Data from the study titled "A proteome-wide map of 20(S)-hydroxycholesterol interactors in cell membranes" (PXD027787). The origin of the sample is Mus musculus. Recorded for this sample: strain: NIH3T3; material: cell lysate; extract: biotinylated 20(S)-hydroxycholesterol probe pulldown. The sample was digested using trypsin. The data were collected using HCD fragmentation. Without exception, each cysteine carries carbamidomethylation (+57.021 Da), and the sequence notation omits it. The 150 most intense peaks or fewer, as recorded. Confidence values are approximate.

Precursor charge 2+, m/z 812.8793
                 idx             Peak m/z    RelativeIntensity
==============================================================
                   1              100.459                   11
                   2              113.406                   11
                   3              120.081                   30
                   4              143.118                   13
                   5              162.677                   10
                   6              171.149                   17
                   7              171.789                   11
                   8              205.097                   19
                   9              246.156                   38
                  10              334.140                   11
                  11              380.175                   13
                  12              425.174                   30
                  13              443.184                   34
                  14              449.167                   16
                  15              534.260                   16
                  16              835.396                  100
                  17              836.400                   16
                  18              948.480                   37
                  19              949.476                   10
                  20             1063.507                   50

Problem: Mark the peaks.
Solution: 120.081 -> immonium F, 205.097 -> b2, 246.156 -> y2, 334.140 -> b3, 449.167 -> b4, 835.396 -> y7, 836.400 -> y7 isotope, 948.480 -> y8, 949.476 -> y8 isotope, 1063.507 -> y9

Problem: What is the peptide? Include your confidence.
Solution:
  FGEDIDLPETFDAR	99%

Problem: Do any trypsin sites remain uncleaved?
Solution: No.